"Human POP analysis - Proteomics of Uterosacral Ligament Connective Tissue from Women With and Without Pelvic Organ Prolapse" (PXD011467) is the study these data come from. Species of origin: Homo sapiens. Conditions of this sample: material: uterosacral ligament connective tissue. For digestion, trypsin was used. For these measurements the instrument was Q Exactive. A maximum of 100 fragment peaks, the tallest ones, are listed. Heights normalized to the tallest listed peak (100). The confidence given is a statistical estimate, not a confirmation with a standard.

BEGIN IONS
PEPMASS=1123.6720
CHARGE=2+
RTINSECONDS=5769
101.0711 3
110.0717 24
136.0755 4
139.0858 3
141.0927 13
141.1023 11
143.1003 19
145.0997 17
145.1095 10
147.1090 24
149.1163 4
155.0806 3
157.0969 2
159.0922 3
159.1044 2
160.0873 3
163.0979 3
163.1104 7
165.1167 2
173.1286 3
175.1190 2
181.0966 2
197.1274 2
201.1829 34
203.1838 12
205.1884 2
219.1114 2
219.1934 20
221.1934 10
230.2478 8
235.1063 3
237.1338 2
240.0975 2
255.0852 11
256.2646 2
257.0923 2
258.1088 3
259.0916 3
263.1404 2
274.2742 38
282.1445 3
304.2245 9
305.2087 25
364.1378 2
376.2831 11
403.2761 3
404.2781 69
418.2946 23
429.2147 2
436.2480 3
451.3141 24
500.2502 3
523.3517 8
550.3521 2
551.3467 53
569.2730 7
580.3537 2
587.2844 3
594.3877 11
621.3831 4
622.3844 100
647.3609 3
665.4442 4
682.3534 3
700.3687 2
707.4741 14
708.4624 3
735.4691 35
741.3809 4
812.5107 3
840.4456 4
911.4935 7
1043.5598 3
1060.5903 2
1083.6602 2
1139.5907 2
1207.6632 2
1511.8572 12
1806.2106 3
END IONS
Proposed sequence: [iTRAQ8plex]-VFAIPPSFASIFLTK[iTRAQ8plex], confident, 99%
PTMs: an iTRAQ 8-plex tag on the N-terminus and an iTRAQ 8-plex tag on K15; Chemical formula: C96[13C]14H172N22[15N]2O25; Precursor mass error: -1.8 ppm; Intensity explained: 47%
Assigned peaks: internal FA 219.1114; internal SF 235.1063; internal PPS 282.1445; tag ion 305.2087; a1 376.2831; b1 404.2781; y1 451.3141; a2 523.3517; b2 551.3467; a3 594.3877; b3 622.3844; y3 665.4442; a4 707.4741; b4 735.4691; y4 812.5107; y7 1083.6602; y11 1511.8572